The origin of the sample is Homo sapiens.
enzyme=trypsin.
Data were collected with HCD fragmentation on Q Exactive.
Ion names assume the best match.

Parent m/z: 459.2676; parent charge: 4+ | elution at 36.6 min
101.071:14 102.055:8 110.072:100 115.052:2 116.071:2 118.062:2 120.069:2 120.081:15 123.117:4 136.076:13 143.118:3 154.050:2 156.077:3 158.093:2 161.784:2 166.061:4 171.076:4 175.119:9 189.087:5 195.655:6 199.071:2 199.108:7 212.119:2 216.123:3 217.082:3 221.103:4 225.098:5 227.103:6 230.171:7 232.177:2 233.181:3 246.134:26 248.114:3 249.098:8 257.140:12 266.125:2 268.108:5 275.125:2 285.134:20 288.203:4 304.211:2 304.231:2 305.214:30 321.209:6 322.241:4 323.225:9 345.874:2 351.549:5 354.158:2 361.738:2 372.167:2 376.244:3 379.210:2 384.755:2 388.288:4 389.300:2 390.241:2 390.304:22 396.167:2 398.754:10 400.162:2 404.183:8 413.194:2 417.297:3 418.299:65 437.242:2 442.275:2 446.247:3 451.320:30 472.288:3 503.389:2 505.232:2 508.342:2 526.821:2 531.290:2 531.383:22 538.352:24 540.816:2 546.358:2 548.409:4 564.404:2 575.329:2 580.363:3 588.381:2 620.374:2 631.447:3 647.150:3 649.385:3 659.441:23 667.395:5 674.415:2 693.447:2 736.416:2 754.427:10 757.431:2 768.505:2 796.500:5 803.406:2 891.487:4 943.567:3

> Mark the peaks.
451.320: y_1 +K(tmtpro) | 538.352: y_2 +S | 667.395: y_3 +E | 754.427: y_4 +S | 891.487: y_5 +H | 446.247: y_5 2+ | 418.299: b_1 +(tmtpro)-I | 531.383: b_2 +L | 659.441: b_3 +Q | 796.500: b_4 +H | 398.754: b_4 2+ | 943.567: b_5 +F | 472.288: b_5 2+ | 540.816: b_6 2+ +H | 649.385: y_3-H2O | 736.416: y_4-H2O | 437.242: y_5-H2O 2+ | 390.241: b_4-NH3 2+ | 575.329: b_7-H2O 2+ | 390.304: a_1 | 503.389: a_2 | 631.447: a_3 | 768.505: a_4 | 189.087: internal SE-CO | 199.071: internal SE-H2O | 217.082: internal SE | 225.098: internal HS | 257.140: internal HF-CO | 266.125: internal QH | 285.134: internal HF | 354.158: internal FHS-H2O | 372.167: internal FHS | 379.210: internal LQH | 413.194: internal QHF | 101.071: imm Q | 102.055: imm E | 110.072: imm H | 120.081: imm F | 305.214: intact tag

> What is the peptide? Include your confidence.
  (tmtpro)-ILQHFHSESK(tmtpro)	confident, 99%

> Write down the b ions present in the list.
b1, b2, b3, b4, b5 and b6.

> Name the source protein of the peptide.
Glutamine amidotransferase-like class 1 domain-containing protein 1 (GATD1, Q8NB37), residues 110 to 119.

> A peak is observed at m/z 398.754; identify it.
The ion at m/z 398.754 is b_4 2+, corresponding to the first 4 residues (ILQH), charge 2+.

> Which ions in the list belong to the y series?
y1, y2, y3, y4 and y5.